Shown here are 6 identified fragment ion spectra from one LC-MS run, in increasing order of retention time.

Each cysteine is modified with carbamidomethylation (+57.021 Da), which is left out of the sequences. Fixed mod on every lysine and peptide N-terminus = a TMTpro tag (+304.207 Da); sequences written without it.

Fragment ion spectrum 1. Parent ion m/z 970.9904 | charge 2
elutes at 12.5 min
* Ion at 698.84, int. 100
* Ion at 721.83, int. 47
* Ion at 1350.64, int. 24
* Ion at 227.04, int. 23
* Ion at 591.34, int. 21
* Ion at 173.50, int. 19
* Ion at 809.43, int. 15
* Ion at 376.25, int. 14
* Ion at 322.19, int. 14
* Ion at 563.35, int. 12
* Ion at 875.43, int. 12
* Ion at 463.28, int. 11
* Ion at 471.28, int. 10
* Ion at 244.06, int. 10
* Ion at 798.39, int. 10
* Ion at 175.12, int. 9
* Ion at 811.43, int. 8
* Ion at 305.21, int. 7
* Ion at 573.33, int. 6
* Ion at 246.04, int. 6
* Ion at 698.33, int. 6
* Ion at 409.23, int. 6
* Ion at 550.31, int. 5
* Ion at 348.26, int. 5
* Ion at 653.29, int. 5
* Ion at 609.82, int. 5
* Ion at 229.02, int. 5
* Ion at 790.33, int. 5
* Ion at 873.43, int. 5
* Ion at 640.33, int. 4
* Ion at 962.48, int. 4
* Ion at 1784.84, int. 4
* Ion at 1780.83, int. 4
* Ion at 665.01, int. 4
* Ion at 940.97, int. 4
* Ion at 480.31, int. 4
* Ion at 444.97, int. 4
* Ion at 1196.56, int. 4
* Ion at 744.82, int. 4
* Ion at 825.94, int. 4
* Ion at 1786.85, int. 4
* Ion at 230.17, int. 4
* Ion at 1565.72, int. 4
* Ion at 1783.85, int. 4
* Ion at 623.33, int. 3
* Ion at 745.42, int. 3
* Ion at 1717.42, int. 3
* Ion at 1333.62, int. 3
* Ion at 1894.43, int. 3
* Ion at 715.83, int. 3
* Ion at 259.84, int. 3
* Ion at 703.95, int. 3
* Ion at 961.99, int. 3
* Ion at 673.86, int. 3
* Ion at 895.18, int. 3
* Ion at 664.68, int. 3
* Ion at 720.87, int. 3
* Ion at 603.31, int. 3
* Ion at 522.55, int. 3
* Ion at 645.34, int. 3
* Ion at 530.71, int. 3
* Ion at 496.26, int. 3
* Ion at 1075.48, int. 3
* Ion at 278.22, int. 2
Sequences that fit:
  ASQPGPTAESQSSPHR, probability 0.99
Theoretical neutral mass: 1939.9673 Da
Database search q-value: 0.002
Peaks accounted for:
* Ion at 698.84, int. 100 = unassigned
* Ion at 721.83, int. 47 = unassigned
* Ion at 1350.64, int. 24 = y13
* Ion at 227.04, int. 23 = unassigned
* Ion at 591.34, int. 21 = b3
* Ion at 173.50, int. 19 = unassigned
* Ion at 809.43, int. 15 = unassigned
* Ion at 376.25, int. 14 = b1
* Ion at 322.19, int. 14 = unassigned
* Ion at 563.35, int. 12 = a3
* Ion at 875.43, int. 12 = unassigned
* Ion at 463.28, int. 11 = b2
* Ion at 471.28, int. 10 = unassigned
* Ion at 244.06, int. 10 = unassigned
* Ion at 798.39, int. 10 = y7
* Ion at 175.12, int. 9 = y1
* Ion at 811.43, int. 8 = unassigned
* Ion at 305.21, int. 7 = tag ion
* Ion at 573.33, int. 6 = b3-H2O
* Ion at 246.04, int. 6 = unassigned
* Ion at 698.33, int. 6 = unassigned
* Ion at 409.23, int. 6 = y3
* Ion at 550.31, int. 5 = unassigned
* Ion at 348.26, int. 5 = a1
* Ion at 653.29, int. 5 = unassigned
* Ion at 609.82, int. 5 = unassigned
* Ion at 229.02, int. 5 = unassigned
* Ion at 790.33, int. 5 = unassigned
* Ion at 873.43, int. 5 = unassigned
* Ion at 640.33, int. 4 = unassigned
* Ion at 962.48, int. 4 = prec-NH3^2
* Ion at 1784.84, int. 4 = unassigned
* Ion at 1780.83, int. 4 = unassigned
* Ion at 665.01, int. 4 = unassigned
* Ion at 940.97, int. 4 = unassigned
* Ion at 480.31, int. 4 = unassigned
* Ion at 444.97, int. 4 = unassigned
* Ion at 1196.56, int. 4 = y11
* Ion at 744.82, int. 4 = unassigned
* Ion at 825.94, int. 4 = unassigned
* Ion at 1786.85, int. 4 = unassigned
* Ion at 230.17, int. 4 = unassigned
* Ion at 1565.72, int. 4 = y15
* Ion at 1783.85, int. 4 = unassigned
* Ion at 623.33, int. 3 = unassigned
* Ion at 745.42, int. 3 = b5
* Ion at 1717.42, int. 3 = unassigned
* Ion at 1333.62, int. 3 = y13-NH3
* Ion at 1894.43, int. 3 = unassigned
* Ion at 715.83, int. 3 = unassigned
* Ion at 259.84, int. 3 = unassigned
* Ion at 703.95, int. 3 = unassigned
* Ion at 961.99, int. 3 = prec-H2O^2
* Ion at 673.86, int. 3 = unassigned
* Ion at 895.18, int. 3 = unassigned
* Ion at 664.68, int. 3 = unassigned
* Ion at 720.87, int. 3 = unassigned
* Ion at 603.31, int. 3 = unassigned
* Ion at 522.55, int. 3 = unassigned
* Ion at 645.34, int. 3 = unassigned
* Ion at 530.71, int. 3 = unassigned
* Ion at 496.26, int. 3 = y4
* Ion at 1075.48, int. 3 = unassigned
* Ion at 278.22, int. 2 = unassigned

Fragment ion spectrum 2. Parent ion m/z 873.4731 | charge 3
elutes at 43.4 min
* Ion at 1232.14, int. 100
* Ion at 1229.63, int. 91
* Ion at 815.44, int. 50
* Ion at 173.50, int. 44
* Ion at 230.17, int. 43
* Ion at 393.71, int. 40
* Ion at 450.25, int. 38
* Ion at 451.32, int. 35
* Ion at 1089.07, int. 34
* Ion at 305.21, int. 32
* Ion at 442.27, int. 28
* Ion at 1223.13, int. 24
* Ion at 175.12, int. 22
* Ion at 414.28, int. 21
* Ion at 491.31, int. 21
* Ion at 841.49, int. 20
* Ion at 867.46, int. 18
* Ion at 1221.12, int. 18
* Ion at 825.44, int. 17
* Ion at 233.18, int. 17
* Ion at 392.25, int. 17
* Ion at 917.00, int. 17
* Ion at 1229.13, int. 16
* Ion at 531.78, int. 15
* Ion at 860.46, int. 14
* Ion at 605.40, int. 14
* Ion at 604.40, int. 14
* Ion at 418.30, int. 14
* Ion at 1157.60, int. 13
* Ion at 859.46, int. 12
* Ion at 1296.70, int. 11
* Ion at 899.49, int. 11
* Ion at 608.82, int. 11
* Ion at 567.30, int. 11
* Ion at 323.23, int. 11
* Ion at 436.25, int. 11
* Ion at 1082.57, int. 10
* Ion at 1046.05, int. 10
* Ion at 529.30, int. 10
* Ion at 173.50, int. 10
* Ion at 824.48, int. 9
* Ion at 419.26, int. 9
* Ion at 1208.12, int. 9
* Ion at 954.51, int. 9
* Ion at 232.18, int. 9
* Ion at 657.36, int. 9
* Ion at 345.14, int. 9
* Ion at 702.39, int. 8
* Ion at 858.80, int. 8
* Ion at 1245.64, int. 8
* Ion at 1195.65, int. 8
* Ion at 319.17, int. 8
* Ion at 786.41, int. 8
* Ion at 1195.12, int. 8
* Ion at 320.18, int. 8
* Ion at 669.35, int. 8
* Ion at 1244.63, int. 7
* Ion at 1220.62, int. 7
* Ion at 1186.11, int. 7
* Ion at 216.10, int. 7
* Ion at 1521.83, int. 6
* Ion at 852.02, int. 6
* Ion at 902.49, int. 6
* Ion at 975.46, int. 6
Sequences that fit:
  HSQELYATATLQRPGSLAAGSR, probability 0.90
Theoretical neutral mass: 2617.3897 Da
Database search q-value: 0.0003
Peaks accounted for:
* Ion at 1232.14, int. 100 = unassigned
* Ion at 1229.63, int. 91 = unassigned
* Ion at 815.44, int. 50 = y9
* Ion at 173.50, int. 44 = unassigned
* Ion at 230.17, int. 43 = unassigned
* Ion at 393.71, int. 40 = b4^2
* Ion at 450.25, int. 38 = b5^2
* Ion at 451.32, int. 35 = unassigned
* Ion at 1089.07, int. 34 = y21^2
* Ion at 305.21, int. 32 = tag ion
* Ion at 442.27, int. 28 = b1
* Ion at 1223.13, int. 24 = unassigned
* Ion at 175.12, int. 22 = y1
* Ion at 414.28, int. 21 = a1
* Ion at 491.31, int. 21 = unassigned
* Ion at 841.49, int. 20 = unassigned
* Ion at 867.46, int. 18 = prec-H2O^3
* Ion at 1221.12, int. 18 = unassigned
* Ion at 825.44, int. 17 = unassigned
* Ion at 233.18, int. 17 = unassigned
* Ion at 392.25, int. 17 = unassigned
* Ion at 917.00, int. 17 = y18^2
* Ion at 1229.13, int. 16 = unassigned
* Ion at 531.78, int. 15 = b6^2
* Ion at 860.46, int. 14 = y17^2
* Ion at 605.40, int. 14 = unassigned
* Ion at 604.40, int. 14 = unassigned
* Ion at 418.30, int. 14 = unassigned
* Ion at 1157.60, int. 13 = unassigned
* Ion at 859.46, int. 12 = unassigned
* Ion at 1296.70, int. 11 = y13-NH3
* Ion at 899.49, int. 11 = b5
* Ion at 608.82, int. 11 = b8-H2O^2
* Ion at 567.30, int. 11 = b7^2
* Ion at 323.23, int. 11 = unassigned
* Ion at 436.25, int. 11 = unassigned
* Ion at 1082.57, int. 10 = y11-NH3
* Ion at 1046.05, int. 10 = unassigned
* Ion at 529.30, int. 10 = b2
* Ion at 173.50, int. 10 = unassigned
* Ion at 824.48, int. 9 = unassigned
* Ion at 419.26, int. 9 = unassigned
* Ion at 1208.12, int. 9 = unassigned
* Ion at 954.51, int. 9 = y10-NH3
* Ion at 232.18, int. 9 = unassigned
* Ion at 657.36, int. 9 = b3
* Ion at 345.14, int. 9 = internal-SQE
* Ion at 702.39, int. 8 = unassigned
* Ion at 858.80, int. 8 = unassigned
* Ion at 1245.64, int. 8 = unassigned
* Ion at 1195.65, int. 8 = y12-NH3
* Ion at 319.17, int. 8 = y3
* Ion at 786.41, int. 8 = b4
* Ion at 1195.12, int. 8 = unassigned
* Ion at 320.18, int. 8 = b3-H2O^2
* Ion at 669.35, int. 8 = unassigned
* Ion at 1244.63, int. 7 = unassigned
* Ion at 1220.62, int. 7 = unassigned
* Ion at 1186.11, int. 7 = unassigned
* Ion at 216.10, int. 7 = internal-AGS
* Ion at 1521.83, int. 6 = unassigned
* Ion at 852.02, int. 6 = unassigned
* Ion at 902.49, int. 6 = b13^2
* Ion at 975.46, int. 6 = unassigned

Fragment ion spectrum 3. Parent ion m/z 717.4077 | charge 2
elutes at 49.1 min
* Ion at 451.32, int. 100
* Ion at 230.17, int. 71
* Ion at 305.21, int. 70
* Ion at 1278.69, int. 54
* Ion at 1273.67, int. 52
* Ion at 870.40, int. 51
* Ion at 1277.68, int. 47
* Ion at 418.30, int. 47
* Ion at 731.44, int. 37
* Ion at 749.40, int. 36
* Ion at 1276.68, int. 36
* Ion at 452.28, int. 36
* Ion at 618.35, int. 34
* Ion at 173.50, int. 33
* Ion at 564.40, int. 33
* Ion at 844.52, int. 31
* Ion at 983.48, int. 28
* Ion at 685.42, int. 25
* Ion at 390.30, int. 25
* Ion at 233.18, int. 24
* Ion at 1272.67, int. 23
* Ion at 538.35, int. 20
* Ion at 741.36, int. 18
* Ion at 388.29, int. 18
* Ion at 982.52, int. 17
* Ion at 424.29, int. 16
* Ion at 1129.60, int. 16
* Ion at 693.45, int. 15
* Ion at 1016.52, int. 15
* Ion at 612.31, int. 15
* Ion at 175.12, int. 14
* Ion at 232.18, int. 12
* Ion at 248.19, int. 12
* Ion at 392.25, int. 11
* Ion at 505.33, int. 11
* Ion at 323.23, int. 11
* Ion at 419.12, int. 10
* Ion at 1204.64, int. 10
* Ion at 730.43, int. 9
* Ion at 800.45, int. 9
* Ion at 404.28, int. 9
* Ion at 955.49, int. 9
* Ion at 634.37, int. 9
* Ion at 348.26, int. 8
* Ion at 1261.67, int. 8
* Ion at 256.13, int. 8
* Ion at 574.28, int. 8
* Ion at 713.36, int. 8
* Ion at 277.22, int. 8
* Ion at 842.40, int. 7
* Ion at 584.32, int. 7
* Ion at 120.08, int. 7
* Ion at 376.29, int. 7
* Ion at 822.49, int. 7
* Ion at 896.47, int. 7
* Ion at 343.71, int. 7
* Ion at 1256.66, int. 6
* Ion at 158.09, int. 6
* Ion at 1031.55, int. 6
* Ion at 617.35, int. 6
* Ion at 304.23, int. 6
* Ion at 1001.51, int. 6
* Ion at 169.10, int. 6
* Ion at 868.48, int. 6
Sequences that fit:
  ISEDFSK, probability 0.99
Theoretical neutral mass: 1432.8059 Da
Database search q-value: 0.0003
Peaks accounted for:
* Ion at 451.32, int. 100 = y1
* Ion at 230.17, int. 71 = unassigned
* Ion at 305.21, int. 70 = tag ion
* Ion at 1278.69, int. 54 = unassigned
* Ion at 1273.67, int. 52 = unassigned
* Ion at 870.40, int. 51 = unassigned
* Ion at 1277.68, int. 47 = unassigned
* Ion at 418.30, int. 47 = b1
* Ion at 731.44, int. 37 = unassigned
* Ion at 749.40, int. 36 = b4
* Ion at 1276.68, int. 36 = unassigned
* Ion at 452.28, int. 36 = unassigned
* Ion at 618.35, int. 34 = unassigned
* Ion at 173.50, int. 33 = unassigned
* Ion at 564.40, int. 33 = unassigned
* Ion at 844.52, int. 31 = unassigned
* Ion at 983.48, int. 28 = unassigned
* Ion at 685.42, int. 25 = y3
* Ion at 390.30, int. 25 = a1
* Ion at 233.18, int. 24 = unassigned
* Ion at 1272.67, int. 23 = unassigned
* Ion at 538.35, int. 20 = y2
* Ion at 741.36, int. 18 = unassigned
* Ion at 388.29, int. 18 = unassigned
* Ion at 982.52, int. 17 = unassigned
* Ion at 424.29, int. 16 = unassigned
* Ion at 1129.60, int. 16 = unassigned
* Ion at 693.45, int. 15 = unassigned
* Ion at 1016.52, int. 15 = y6
* Ion at 612.31, int. 15 = unassigned
* Ion at 175.12, int. 14 = unassigned
* Ion at 232.18, int. 12 = unassigned
* Ion at 248.19, int. 12 = unassigned
* Ion at 392.25, int. 11 = unassigned
* Ion at 505.33, int. 11 = b2
* Ion at 323.23, int. 11 = unassigned
* Ion at 419.12, int. 10 = unassigned
* Ion at 1204.64, int. 10 = unassigned
* Ion at 730.43, int. 9 = unassigned
* Ion at 800.45, int. 9 = y4
* Ion at 404.28, int. 9 = unassigned
* Ion at 955.49, int. 9 = unassigned
* Ion at 634.37, int. 9 = b3
* Ion at 348.26, int. 8 = unassigned
* Ion at 1261.67, int. 8 = unassigned
* Ion at 256.13, int. 8 = unassigned
* Ion at 574.28, int. 8 = unassigned
* Ion at 713.36, int. 8 = unassigned
* Ion at 277.22, int. 8 = unassigned
* Ion at 842.40, int. 7 = unassigned
* Ion at 584.32, int. 7 = unassigned
* Ion at 120.08, int. 7 = imm F
* Ion at 376.29, int. 7 = unassigned
* Ion at 822.49, int. 7 = unassigned
* Ion at 896.47, int. 7 = b5
* Ion at 343.71, int. 7 = unassigned
* Ion at 1256.66, int. 6 = unassigned
* Ion at 158.09, int. 6 = unassigned
* Ion at 1031.55, int. 6 = unassigned
* Ion at 617.35, int. 6 = unassigned
* Ion at 304.23, int. 6 = unassigned
* Ion at 1001.51, int. 6 = unassigned
* Ion at 169.10, int. 6 = unassigned
* Ion at 868.48, int. 6 = a5

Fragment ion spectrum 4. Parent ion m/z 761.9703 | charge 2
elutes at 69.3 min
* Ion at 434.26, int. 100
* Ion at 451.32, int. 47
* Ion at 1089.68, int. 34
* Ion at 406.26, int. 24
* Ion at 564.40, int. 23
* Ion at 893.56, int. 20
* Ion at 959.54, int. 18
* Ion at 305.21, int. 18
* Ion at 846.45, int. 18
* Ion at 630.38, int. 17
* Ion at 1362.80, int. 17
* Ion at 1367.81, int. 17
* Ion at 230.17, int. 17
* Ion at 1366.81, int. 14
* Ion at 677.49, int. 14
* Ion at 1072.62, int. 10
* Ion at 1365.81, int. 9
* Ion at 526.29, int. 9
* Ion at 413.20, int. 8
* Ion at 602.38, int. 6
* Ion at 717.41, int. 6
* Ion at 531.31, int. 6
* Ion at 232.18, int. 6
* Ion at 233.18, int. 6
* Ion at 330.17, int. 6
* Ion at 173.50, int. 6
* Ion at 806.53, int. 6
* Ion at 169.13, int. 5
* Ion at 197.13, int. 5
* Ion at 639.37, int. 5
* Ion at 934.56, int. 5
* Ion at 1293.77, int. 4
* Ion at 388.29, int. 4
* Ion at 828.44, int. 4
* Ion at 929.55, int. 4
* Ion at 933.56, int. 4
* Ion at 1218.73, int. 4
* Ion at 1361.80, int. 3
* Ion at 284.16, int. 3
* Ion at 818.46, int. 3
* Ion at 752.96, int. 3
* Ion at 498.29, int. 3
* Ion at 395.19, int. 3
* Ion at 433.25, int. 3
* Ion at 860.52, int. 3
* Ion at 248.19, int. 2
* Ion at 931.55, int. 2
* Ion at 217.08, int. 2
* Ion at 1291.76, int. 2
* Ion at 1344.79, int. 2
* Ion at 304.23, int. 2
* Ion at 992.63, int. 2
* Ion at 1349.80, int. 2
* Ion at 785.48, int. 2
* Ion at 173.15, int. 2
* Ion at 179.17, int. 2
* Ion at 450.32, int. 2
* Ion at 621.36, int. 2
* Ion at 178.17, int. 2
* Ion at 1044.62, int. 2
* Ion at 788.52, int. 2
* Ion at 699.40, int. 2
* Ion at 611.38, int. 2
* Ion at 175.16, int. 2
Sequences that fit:
  EPVSELLK, probability 0.99
Theoretical neutral mass: 1521.9263 Da
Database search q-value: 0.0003
Peaks accounted for:
* Ion at 434.26, int. 100 = b1
* Ion at 451.32, int. 47 = y1
* Ion at 1089.68, int. 34 = y7
* Ion at 406.26, int. 24 = a1
* Ion at 564.40, int. 23 = y2
* Ion at 893.56, int. 20 = y5
* Ion at 959.54, int. 18 = b6
* Ion at 305.21, int. 18 = tag ion
* Ion at 846.45, int. 18 = b5
* Ion at 630.38, int. 17 = b3
* Ion at 1362.80, int. 17 = unassigned
* Ion at 1367.81, int. 17 = unassigned
* Ion at 230.17, int. 17 = unassigned
* Ion at 1366.81, int. 14 = unassigned
* Ion at 677.49, int. 14 = y3
* Ion at 1072.62, int. 10 = b7
* Ion at 1365.81, int. 9 = unassigned
* Ion at 526.29, int. 9 = internal-PVSEL
* Ion at 413.20, int. 8 = internal-PVSE
* Ion at 602.38, int. 6 = a3
* Ion at 717.41, int. 6 = b4
* Ion at 531.31, int. 6 = b2
* Ion at 232.18, int. 6 = unassigned
* Ion at 233.18, int. 6 = unassigned
* Ion at 330.17, int. 6 = internal-SEL
* Ion at 173.50, int. 6 = unassigned
* Ion at 806.53, int. 6 = y4
* Ion at 169.13, int. 5 = internal-PV-CO
* Ion at 197.13, int. 5 = internal-PV
* Ion at 639.37, int. 5 = internal-PVSELL
* Ion at 934.56, int. 5 = unassigned
* Ion at 1293.77, int. 4 = unassigned
* Ion at 388.29, int. 4 = unassigned
* Ion at 828.44, int. 4 = b5-H2O
* Ion at 929.55, int. 4 = unassigned
* Ion at 933.56, int. 4 = unassigned
* Ion at 1218.73, int. 4 = unassigned
* Ion at 1361.80, int. 3 = unassigned
* Ion at 284.16, int. 3 = internal-PVS
* Ion at 818.46, int. 3 = a5
* Ion at 752.96, int. 3 = prec-H2O^2
* Ion at 498.29, int. 3 = unassigned
* Ion at 395.19, int. 3 = unassigned
* Ion at 433.25, int. 3 = unassigned
* Ion at 860.52, int. 3 = unassigned
* Ion at 248.19, int. 2 = unassigned
* Ion at 931.55, int. 2 = a6
* Ion at 217.08, int. 2 = internal-SE
* Ion at 1291.76, int. 2 = unassigned
* Ion at 1344.79, int. 2 = unassigned
* Ion at 304.23, int. 2 = unassigned
* Ion at 992.63, int. 2 = y6
* Ion at 1349.80, int. 2 = unassigned
* Ion at 785.48, int. 2 = unassigned
* Ion at 173.15, int. 2 = unassigned
* Ion at 179.17, int. 2 = unassigned
* Ion at 450.32, int. 2 = unassigned
* Ion at 621.36, int. 2 = unassigned
* Ion at 178.17, int. 2 = unassigned
* Ion at 1044.62, int. 2 = a7
* Ion at 788.52, int. 2 = y4-H2O
* Ion at 699.40, int. 2 = b4-H2O
* Ion at 611.38, int. 2 = unassigned
* Ion at 175.16, int. 2 = unassigned

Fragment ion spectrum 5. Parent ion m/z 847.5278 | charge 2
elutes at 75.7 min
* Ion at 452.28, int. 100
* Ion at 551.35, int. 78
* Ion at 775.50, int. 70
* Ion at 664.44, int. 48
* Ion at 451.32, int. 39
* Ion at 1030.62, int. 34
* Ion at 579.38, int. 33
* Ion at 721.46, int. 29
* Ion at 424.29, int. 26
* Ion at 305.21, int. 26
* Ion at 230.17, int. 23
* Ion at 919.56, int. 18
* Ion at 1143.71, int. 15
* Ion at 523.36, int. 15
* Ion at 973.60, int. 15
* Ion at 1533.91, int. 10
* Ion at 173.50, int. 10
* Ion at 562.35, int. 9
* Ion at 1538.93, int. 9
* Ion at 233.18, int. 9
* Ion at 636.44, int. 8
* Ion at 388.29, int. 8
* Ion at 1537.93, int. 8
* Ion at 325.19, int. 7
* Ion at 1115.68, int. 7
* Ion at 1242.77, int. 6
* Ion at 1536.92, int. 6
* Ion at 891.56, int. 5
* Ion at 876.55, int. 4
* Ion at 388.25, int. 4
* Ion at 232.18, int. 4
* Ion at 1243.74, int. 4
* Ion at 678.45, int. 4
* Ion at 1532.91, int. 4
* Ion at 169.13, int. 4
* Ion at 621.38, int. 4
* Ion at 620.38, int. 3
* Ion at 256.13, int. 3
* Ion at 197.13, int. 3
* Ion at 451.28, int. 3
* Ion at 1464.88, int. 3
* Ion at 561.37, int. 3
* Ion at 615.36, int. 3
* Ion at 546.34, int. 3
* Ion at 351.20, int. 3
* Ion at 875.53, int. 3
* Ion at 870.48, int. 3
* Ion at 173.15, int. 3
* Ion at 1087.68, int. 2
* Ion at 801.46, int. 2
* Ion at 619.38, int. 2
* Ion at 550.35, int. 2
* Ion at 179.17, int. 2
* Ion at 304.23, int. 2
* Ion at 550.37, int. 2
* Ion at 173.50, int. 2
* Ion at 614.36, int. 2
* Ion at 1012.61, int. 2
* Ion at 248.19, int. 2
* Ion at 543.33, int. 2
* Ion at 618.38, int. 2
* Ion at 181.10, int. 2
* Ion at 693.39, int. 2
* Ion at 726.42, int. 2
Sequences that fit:
  FVLGPTPVQK, probability 0.99
Theoretical neutral mass: 1693.0424 Da
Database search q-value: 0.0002
Peaks accounted for:
* Ion at 452.28, int. 100 = b1
* Ion at 551.35, int. 78 = b2
* Ion at 775.50, int. 70 = y4
* Ion at 664.44, int. 48 = b3
* Ion at 451.32, int. 39 = y1
* Ion at 1030.62, int. 34 = y7
* Ion at 579.38, int. 33 = y2
* Ion at 721.46, int. 29 = b4
* Ion at 424.29, int. 26 = a1
* Ion at 305.21, int. 26 = tag ion
* Ion at 230.17, int. 23 = unassigned
* Ion at 919.56, int. 18 = b6
* Ion at 1143.71, int. 15 = y8
* Ion at 523.36, int. 15 = a2
* Ion at 973.60, int. 15 = y6
* Ion at 1533.91, int. 10 = unassigned
* Ion at 173.50, int. 10 = unassigned
* Ion at 562.35, int. 9 = y2-NH3
* Ion at 1538.93, int. 9 = unassigned
* Ion at 233.18, int. 9 = unassigned
* Ion at 636.44, int. 8 = a3
* Ion at 388.29, int. 8 = unassigned
* Ion at 1537.93, int. 8 = unassigned
* Ion at 325.19, int. 7 = internal-PVQ
* Ion at 1115.68, int. 7 = b8
* Ion at 1242.77, int. 6 = y9
* Ion at 1536.92, int. 6 = unassigned
* Ion at 891.56, int. 5 = a6
* Ion at 876.55, int. 4 = y5
* Ion at 388.25, int. 4 = unassigned
* Ion at 232.18, int. 4 = unassigned
* Ion at 1243.74, int. 4 = b9
* Ion at 678.45, int. 4 = y3
* Ion at 1532.91, int. 4 = unassigned
* Ion at 169.13, int. 4 = internal-PV-CO
* Ion at 621.38, int. 4 = unassigned
* Ion at 620.38, int. 3 = unassigned
* Ion at 256.13, int. 3 = internal-GPT
* Ion at 197.13, int. 3 = internal-PV
* Ion at 451.28, int. 3 = unassigned
* Ion at 1464.88, int. 3 = unassigned
* Ion at 561.37, int. 3 = y2-H2O
* Ion at 615.36, int. 3 = unassigned
* Ion at 546.34, int. 3 = unassigned
* Ion at 351.20, int. 3 = unassigned
* Ion at 875.53, int. 3 = unassigned
* Ion at 870.48, int. 3 = unassigned
* Ion at 173.15, int. 3 = unassigned
* Ion at 1087.68, int. 2 = a8
* Ion at 801.46, int. 2 = unassigned
* Ion at 619.38, int. 2 = unassigned
* Ion at 550.35, int. 2 = unassigned
* Ion at 179.17, int. 2 = unassigned
* Ion at 304.23, int. 2 = unassigned
* Ion at 550.37, int. 2 = unassigned
* Ion at 173.50, int. 2 = unassigned
* Ion at 614.36, int. 2 = unassigned
* Ion at 1012.61, int. 2 = y7-H2O
* Ion at 248.19, int. 2 = unassigned
* Ion at 543.33, int. 2 = unassigned
* Ion at 618.38, int. 2 = unassigned
* Ion at 181.10, int. 2 = unassigned
* Ion at 693.39, int. 2 = unassigned
* Ion at 726.42, int. 2 = unassigned

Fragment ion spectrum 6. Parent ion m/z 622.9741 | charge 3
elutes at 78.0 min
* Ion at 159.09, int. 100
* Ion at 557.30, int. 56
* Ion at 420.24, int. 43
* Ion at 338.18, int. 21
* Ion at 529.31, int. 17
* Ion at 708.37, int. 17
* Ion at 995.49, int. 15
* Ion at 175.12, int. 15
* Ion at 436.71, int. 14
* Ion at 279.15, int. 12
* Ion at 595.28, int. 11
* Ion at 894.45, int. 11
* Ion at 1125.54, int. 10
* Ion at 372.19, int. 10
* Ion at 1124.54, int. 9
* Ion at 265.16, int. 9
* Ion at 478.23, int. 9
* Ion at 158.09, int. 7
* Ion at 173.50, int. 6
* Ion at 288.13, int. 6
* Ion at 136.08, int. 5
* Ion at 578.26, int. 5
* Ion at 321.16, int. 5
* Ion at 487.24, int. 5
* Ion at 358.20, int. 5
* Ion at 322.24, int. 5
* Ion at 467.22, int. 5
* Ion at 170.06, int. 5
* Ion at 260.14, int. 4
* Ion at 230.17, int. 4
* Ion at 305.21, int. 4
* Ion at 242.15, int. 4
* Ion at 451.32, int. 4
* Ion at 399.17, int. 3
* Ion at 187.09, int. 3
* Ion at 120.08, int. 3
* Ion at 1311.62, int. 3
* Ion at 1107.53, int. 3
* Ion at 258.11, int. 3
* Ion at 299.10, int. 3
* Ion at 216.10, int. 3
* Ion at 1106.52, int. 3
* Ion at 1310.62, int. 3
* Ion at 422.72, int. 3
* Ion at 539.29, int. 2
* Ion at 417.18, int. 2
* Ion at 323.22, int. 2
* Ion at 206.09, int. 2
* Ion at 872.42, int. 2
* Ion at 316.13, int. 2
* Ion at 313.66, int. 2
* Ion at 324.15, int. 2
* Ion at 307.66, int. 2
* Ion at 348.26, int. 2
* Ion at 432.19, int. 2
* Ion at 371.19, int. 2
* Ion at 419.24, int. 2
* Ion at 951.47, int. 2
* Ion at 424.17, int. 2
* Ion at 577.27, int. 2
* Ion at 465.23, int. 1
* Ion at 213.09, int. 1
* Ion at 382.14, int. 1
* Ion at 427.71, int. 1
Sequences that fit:
  DHWETWLQEYR, probability 0.99
Theoretical neutral mass: 1865.9021 Da
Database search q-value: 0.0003
Peaks accounted for:
* Ion at 159.09, int. 100 = imm W
* Ion at 557.30, int. 56 = b2
* Ion at 420.24, int. 43 = b1
* Ion at 338.18, int. 21 = y2
* Ion at 529.31, int. 17 = a2
* Ion at 708.37, int. 17 = y5
* Ion at 995.49, int. 15 = y7
* Ion at 175.12, int. 15 = y1
* Ion at 436.71, int. 14 = b4^2
* Ion at 279.15, int. 12 = b2^2
* Ion at 595.28, int. 11 = y4
* Ion at 894.45, int. 11 = y6
* Ion at 1125.54, int. 10 = y8 13C
* Ion at 372.19, int. 10 = b3^2
* Ion at 1124.54, int. 9 = y8
* Ion at 265.16, int. 9 = unassigned
* Ion at 478.23, int. 9 = b5-H2O^2
* Ion at 158.09, int. 7 = y1-NH3
* Ion at 173.50, int. 6 = unassigned
* Ion at 288.13, int. 6 = internal-TW
* Ion at 136.08, int. 5 = imm Y
* Ion at 578.26, int. 5 = y4-NH3
* Ion at 321.16, int. 5 = y2-NH3
* Ion at 487.24, int. 5 = b5^2
* Ion at 358.20, int. 5 = unassigned
* Ion at 322.24, int. 5 = unassigned
* Ion at 467.22, int. 5 = y3
* Ion at 170.06, int. 5 = unassigned
* Ion at 260.14, int. 4 = internal-TW-CO
* Ion at 230.17, int. 4 = unassigned
* Ion at 305.21, int. 4 = tag ion
* Ion at 242.15, int. 4 = internal-LQ
* Ion at 451.32, int. 4 = unassigned
* Ion at 399.17, int. 3 = internal-WET-H2O
* Ion at 187.09, int. 3 = unassigned
* Ion at 120.08, int. 3 = unassigned
* Ion at 1311.62, int. 3 = y9 13C
* Ion at 1107.53, int. 3 = y8-H2O 13C
* Ion at 258.11, int. 3 = internal-QE
* Ion at 299.10, int. 3 = unassigned
* Ion at 216.10, int. 3 = unassigned
* Ion at 1106.52, int. 3 = y8-H2O
* Ion at 1310.62, int. 3 = y9
* Ion at 422.72, int. 3 = unassigned
* Ion at 539.29, int. 2 = b2-H2O
* Ion at 417.18, int. 2 = internal-WET
* Ion at 323.22, int. 2 = unassigned
* Ion at 206.09, int. 2 = unassigned
* Ion at 872.42, int. 2 = b4
* Ion at 316.13, int. 2 = internal-WE
* Ion at 313.66, int. 2 = unassigned
* Ion at 324.15, int. 2 = internal-HW
* Ion at 307.66, int. 2 = unassigned
* Ion at 348.26, int. 2 = unassigned
* Ion at 432.19, int. 2 = unassigned
* Ion at 371.19, int. 2 = internal-LQE
* Ion at 419.24, int. 2 = unassigned
* Ion at 951.47, int. 2 = unassigned
* Ion at 424.17, int. 2 = unassigned
* Ion at 577.27, int. 2 = y4-H2O
* Ion at 465.23, int. 1 = unassigned
* Ion at 213.09, int. 1 = unassigned
* Ion at 382.14, int. 1 = unassigned
* Ion at 427.71, int. 1 = b4-H2O^2

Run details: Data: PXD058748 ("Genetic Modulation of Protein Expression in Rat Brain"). The sample was taken from Rattus norvegicus. Sample details: material: whole brain. The proteins underwent trypsin digestion. The mass spectrometer used was Orbitrap Fusion, with HCD as the fragmentation method.